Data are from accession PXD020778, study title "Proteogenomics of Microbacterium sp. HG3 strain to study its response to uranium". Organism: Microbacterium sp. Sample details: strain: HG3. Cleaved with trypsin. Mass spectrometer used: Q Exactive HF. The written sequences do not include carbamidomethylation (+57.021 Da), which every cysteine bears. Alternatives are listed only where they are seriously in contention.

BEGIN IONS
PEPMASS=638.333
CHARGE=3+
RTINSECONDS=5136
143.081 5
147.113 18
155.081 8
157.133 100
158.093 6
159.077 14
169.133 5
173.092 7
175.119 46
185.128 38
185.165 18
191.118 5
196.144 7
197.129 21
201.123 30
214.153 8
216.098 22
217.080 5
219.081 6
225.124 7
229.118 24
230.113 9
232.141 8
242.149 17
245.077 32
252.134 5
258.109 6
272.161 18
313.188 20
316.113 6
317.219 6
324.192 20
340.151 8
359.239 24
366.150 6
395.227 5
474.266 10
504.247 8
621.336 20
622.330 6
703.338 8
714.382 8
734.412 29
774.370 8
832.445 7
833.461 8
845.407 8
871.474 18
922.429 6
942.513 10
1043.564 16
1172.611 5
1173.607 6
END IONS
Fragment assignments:
| m/z | ion |
|---|---|
| 175.119 | y1 |
| 359.239 | y3 |
| 474.266 | y4 |
| 621.336 | y5 |
| 734.412 | y6 |
| 871.474 | y7 |
| 942.513 | y8 |
| 1043.564 | y9 |
| 1172.611 | y10 |
| 622.330 | y11 2+ |
| 185.128 | b2 |
| 313.188 | b3 |
| 158.093 | y1-NH3 |
| 157.133 | a2 |
| 155.081 | internal TA-H2O |
| 173.092 | internal TA |
| 201.123 | internal LD-CO |
| 214.153 | internal LQ-CO |
| 217.080 | internal DE-CO |
| 229.118 | internal LD |
| 242.149 | internal LQ |
| 245.077 | internal DE |
| 316.113 | internal DEA |
| 1173.607 | y10 isotope |
Shortlist: {"ALQLDEAETAHLFDLAR": "99%"}
Formula: C84H133N23O28; Calculated monoisotopic mass: 1911.9690 Da; Matched intensity: 64%; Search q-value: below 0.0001; Order not shown by the fragments: A1-L2, L4-E6, L15-A16